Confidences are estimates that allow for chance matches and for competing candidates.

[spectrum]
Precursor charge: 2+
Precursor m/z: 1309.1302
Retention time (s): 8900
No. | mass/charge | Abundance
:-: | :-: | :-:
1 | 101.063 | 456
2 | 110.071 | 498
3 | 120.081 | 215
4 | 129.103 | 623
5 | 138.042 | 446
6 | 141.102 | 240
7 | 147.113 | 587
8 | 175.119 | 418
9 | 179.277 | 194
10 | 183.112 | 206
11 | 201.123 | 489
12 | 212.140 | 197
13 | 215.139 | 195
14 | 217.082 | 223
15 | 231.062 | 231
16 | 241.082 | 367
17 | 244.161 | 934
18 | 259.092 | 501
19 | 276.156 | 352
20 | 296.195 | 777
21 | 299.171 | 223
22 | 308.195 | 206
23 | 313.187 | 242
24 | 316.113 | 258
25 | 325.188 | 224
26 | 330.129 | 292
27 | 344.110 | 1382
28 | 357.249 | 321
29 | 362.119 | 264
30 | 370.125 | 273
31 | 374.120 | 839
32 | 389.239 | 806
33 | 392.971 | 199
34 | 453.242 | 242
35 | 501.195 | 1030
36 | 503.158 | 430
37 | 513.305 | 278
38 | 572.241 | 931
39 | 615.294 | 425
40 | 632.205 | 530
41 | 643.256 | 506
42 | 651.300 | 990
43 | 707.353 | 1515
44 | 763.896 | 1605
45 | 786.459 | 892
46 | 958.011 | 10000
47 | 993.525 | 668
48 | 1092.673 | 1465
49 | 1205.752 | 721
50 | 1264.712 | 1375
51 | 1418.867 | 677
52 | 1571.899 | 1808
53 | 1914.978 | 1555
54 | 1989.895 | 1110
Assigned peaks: y1 147.113 | y2 276.156 | y3 389.239 | y12 1264.712 | y15 1571.899 | y15^2 786.459 | y18^2 958.011 | y19^2 993.525 | b3 374.120 | b4 503.158 | b5 632.205 | y1-H2O 129.103 | a2 217.082 | int. SI-H2O 183.112 | int. SI 201.123 | int. EE-H2O 241.082 | int. EE 259.092 | int. PPI 308.195 | int. EEA 330.129 | int. PPC(+45.99) 344.110 | int. PPC(+45.99)PPI 651.300 | imm H 110.071
Candidate peptides:
  DEEEEAPPC(+45.99)PPIPSHGSILALLEK	90%
Molecular formula: C114H181N27O39S2; Share of listed intensity explained: 57%; Backbone bonds with an ion: 9 of 23; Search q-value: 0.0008; Protein match: Proteasome activator complex subunit 1 (PSME1, A0A8V0XHF1); Residues: 107-130; Taxon: Gallus gallus; Measured neutral mass: 2616.246 Da; Order not shown by the fragments: D1-E3, P7-C9, P10-I12, P13-L21

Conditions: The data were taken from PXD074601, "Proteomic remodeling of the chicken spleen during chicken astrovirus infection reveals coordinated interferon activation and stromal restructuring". Organism: Gallus gallus. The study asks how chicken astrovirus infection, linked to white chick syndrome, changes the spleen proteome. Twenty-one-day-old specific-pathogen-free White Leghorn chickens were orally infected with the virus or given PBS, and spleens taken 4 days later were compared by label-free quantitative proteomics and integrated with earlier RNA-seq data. Experimental condition: strain: specific-pathogen-free White Leghorn; material: spleen; time: 4 days post-infection. Proteins were digested with trypsin. The instrument was Q Exactive.